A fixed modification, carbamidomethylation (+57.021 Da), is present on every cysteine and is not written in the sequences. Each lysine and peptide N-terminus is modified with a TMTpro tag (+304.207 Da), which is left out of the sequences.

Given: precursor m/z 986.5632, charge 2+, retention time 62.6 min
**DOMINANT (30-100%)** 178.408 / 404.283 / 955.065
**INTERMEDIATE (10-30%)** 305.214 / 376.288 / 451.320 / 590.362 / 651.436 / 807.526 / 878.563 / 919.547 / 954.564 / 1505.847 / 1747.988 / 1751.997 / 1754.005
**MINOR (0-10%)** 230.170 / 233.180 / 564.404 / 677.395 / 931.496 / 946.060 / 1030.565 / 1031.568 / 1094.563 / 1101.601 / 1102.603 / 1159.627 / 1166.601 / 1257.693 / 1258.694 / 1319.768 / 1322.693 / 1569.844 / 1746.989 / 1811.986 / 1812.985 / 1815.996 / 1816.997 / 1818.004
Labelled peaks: 451.320: y(1), 564.404: y(2), 651.436: y(3), 807.526: y(5), 878.563: y(6), 404.283: b(1), 590.362: b(2), 677.395: b(3), 1094.563: b(7), 931.496: b(6)-CH4SO, 1030.565: b(7)-CH4SO, 1101.601: b(8)-CH4SO, 1257.693: b(10)-CH4SO, 376.288: a(1), 954.564: parent-CH4SO²⁺, 305.214: cleaved tag, 1031.568: b(7)-CH4SO+i, 1102.603: b(8)-CH4SO+i
Candidate peptides:
1. VWSGM[Oxidation]NVAGVSLK (near certain)
Chemical formula: C76[13C]14H148N18[15N]4O24S
Theoretical neutral mass: 1971.1109 Da
Precursor error: +0.5 ppm
Bonds covered: 8 of 12
Protein match: L-lactate dehydrogenase A chain (LDHA, P00338)
Organism: Homo sapiens
Neutral mass: 1971.112 Da
Peptide ends: one end was not made by the enzyme
Residues whose order the peaks leave open: G4-V7, G9-V10

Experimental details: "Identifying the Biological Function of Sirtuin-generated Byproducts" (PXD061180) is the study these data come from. The sample was obtained from Homo sapiens. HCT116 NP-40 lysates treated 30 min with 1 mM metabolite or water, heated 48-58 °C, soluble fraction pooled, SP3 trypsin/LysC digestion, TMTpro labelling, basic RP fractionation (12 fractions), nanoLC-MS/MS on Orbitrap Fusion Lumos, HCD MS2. Experimental condition: strain: HCT116; material: cell lysate; extract: soluble fraction after 48-58 °C heat gradient; multiplexed treatments: water control, O-acetyl-ADP-ribose, ADP-ribose, nicotinamide, NAD, AMP (1 mM each). Protease: trypsin. The mass spectrometer used was Orbitrap Fusion Lumos, with HCD as the fragmentation method.